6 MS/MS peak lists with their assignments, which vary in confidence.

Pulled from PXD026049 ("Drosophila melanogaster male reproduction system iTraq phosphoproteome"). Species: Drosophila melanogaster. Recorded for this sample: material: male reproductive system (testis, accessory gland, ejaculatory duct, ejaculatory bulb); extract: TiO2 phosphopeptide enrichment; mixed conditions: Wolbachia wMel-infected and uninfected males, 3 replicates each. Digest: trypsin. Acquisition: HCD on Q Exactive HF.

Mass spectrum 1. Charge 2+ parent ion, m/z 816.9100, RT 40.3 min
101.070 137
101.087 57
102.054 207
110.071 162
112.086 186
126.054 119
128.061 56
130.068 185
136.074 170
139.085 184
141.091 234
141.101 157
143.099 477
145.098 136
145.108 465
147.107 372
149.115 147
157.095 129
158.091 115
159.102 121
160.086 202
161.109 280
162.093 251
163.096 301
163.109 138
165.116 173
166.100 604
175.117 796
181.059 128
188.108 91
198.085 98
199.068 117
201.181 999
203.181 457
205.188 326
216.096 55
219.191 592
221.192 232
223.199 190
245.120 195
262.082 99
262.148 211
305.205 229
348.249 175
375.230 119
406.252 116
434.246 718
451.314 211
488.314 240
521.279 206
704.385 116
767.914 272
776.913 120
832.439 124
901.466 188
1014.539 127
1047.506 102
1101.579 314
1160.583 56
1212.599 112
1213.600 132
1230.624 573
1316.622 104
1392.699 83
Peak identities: Imm-Q 101.070 | Imm-E 102.054 | Imm-R-NH3 112.086 | y1-NH3 158.091 | y1 175.117 | y2-NH3 245.120 | y2 262.148 | y3 375.230 | a1 406.252 | b1 434.246 | y4 488.314 | b2 521.279 | y6 704.385 | parent-H3PO4^2 767.914 | y7 832.439 | y8-H3PO4 901.466 | y9-H3PO4 1014.539 | b7-H3PO4 1047.506 | y10-H3PO4 1101.579
Ranked matches: {"[iTRAQ8plex]-ESLS[Phospho]QSELISR": "99%"}
Modifications: an iTRAQ 8-plex tag on the N-terminus and phosphorylation on S4; Protein match: Diphthine--ammonia ligase (Dph6, Q8MRI4); Taxon: Drosophila melanogaster

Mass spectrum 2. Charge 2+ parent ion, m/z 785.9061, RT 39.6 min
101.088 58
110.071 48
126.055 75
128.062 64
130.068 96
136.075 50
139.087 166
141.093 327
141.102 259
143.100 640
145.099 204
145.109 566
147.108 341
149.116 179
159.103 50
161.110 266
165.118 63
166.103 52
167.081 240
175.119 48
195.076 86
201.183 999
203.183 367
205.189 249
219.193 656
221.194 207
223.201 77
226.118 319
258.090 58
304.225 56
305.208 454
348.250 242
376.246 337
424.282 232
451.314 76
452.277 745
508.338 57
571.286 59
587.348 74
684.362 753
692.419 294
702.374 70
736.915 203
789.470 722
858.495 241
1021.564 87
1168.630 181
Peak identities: Imm-Y 136.075 | tag ion 305.208 | a1 424.282 | y1 451.314 | b1 452.277 | y2 508.338 | a2 587.348 | b3-H3PO4 684.362 | y4 692.419 | parent-H3PO4^2 736.915 | y5 789.470 | y6-H3PO4 858.495
Ranked matches: {"[iTRAQ8plex]-FYS[Phospho]PPSGK[iTRAQ8plex]": "99%"}
Modifications: an iTRAQ 8-plex tag on the N-terminus, phosphorylation on S3 and an iTRAQ 8-plex tag on K8; Protein match: Apoptosis inhibitor 5 homolog (cass, Q9V431); Taxon: Drosophila melanogaster

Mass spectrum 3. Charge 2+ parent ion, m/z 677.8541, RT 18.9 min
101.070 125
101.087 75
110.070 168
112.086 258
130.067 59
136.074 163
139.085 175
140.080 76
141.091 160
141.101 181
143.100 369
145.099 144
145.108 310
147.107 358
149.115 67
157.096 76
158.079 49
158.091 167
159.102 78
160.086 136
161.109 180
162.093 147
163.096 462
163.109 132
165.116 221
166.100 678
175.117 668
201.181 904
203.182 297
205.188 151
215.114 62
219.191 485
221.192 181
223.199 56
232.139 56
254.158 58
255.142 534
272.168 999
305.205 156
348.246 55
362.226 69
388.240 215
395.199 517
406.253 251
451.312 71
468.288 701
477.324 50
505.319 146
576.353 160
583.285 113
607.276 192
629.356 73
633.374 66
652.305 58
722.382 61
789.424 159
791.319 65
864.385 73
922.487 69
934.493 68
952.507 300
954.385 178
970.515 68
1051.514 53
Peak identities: Imm-R-NH3 112.086 | y1-NH3 158.091 | y1 175.117 | y2-H2O 254.158 | y2-NH3 255.142 | y2 272.168 | b1 406.253 | y4 468.288 | a2 477.324 | b2 505.319 | b3 576.353 | b4 633.374 | b6-H3PO4 789.424
Ranked matches: {"[iTRAQ8plex]-TVAGSS[Phospho]PVPR": "85%", "[iTRAQ8plex]-TVAGS[Phospho]SPVPR": "15%"}
Modifications: an iTRAQ 8-plex tag on the N-terminus and phosphorylation on S6; Protein match: Zinc finger protein pita (pita, Q95RQ8); Taxon: Drosophila melanogaster

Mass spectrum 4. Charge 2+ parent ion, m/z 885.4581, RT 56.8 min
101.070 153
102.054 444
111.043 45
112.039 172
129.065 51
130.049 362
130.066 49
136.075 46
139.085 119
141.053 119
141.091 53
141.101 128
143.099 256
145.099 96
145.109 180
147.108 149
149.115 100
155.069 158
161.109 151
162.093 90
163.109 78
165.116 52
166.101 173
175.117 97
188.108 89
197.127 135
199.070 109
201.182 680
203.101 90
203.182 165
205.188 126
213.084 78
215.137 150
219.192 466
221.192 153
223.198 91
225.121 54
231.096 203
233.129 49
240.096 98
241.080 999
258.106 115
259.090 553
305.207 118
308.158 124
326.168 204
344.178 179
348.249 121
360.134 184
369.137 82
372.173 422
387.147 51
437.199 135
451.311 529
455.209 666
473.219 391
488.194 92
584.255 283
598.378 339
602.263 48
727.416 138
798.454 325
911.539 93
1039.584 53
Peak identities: Imm-Q 101.070 | a1 102.054 | b1 130.049 | internal-LT-H2O 197.127 | internal-LT 215.137 | a2 231.096 | internal-EQ-H2O 240.096 | b2-H2O 241.080 | internal-EQ 258.106 | b2 259.090 | tag ion 305.207 | a3 344.178 | internal-TEE 360.134 | internal-EEQ-H2O 369.137 | b3 372.173 | internal-EEQ 387.147 | y1 451.311 | b4-H2O 455.209 | b4 473.219 | internal-TEEQ 488.194 | b5-H2O 584.255 | y2 598.378 | b5 602.263 | y3 727.416 | y4 798.454 | y5 911.539 | y6 1039.584
Ranked matches: {"[Acetyl]-SELTEEQIAEFK[iTRAQ8plex]": "99%"}
Modifications: acetylation on the N-terminus and an iTRAQ 8-plex tag on K12; Protein match: Calmodulin-related protein 97A (Acam, P49258); Taxon: Drosophila melanogaster

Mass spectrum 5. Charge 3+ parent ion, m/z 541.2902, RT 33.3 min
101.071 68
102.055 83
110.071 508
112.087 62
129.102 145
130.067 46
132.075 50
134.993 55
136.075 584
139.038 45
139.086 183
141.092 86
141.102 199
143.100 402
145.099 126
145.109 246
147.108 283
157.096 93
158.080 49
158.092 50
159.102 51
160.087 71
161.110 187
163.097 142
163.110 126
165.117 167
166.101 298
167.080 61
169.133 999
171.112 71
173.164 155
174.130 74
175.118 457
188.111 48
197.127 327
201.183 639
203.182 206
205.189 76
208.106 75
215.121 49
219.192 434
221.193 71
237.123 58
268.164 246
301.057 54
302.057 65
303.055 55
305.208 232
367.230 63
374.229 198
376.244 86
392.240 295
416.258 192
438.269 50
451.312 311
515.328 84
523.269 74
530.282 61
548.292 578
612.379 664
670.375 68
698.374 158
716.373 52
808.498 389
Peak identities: Imm-R-NH3 112.087 | y1-NH3 158.092 | y1 175.118 | internal-APV 268.164 | tag ion 305.208 | internal-VPVA 367.230 | b1 392.240 | y4 416.258 | internal-PVAVA 438.269 | y5 515.328 | b3-H3PO4 548.292 | y6 612.379 | y8 808.498
Ranked matches: {"[iTRAQ8plex]-SSS[Phospho]PAPVPVAVAR": "80%", "[iTRAQ8plex]-SS[Phospho]SPAPVPVAVAR": "20%"}
Protein match: Acinus, isoform A (Acn, Q9VJ12); Taxon: Drosophila melanogaster

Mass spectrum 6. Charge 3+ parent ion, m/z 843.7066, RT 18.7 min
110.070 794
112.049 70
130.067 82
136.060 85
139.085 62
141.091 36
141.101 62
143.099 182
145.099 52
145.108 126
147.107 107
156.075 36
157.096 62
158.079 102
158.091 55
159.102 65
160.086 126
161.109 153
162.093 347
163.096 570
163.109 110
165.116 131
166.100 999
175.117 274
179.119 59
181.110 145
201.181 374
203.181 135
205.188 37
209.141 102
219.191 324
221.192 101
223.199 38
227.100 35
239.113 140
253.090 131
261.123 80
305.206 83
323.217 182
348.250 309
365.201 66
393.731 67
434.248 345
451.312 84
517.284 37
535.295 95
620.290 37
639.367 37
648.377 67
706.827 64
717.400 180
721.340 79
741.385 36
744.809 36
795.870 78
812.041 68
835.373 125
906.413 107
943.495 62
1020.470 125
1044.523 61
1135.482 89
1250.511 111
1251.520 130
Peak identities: Imm-H 110.070 | y1-NH3 158.091 | y1 175.117 | tag ion 305.206 | b1 434.248 | b2-H2O 517.284 | b2 535.295 | y5 620.290 | b3 648.377 | b4-H3PO4 717.400 | y6 721.340 | y13^2 744.809 | y7 835.373 | y8 906.413 | b6-H3PO4 943.495 | y10 1135.482 | y11 1250.511 | y11 isotope 1251.520
Ranked matches: {"[iTRAQ8plex]-ETLS[Phospho]PETHDDNANTSTQER": "99%"}
Modifications: an iTRAQ 8-plex tag on the N-terminus and phosphorylation on S4; Protein match: Protein purity of essence (poe, Q9VLT5); Taxon: Drosophila melanogaster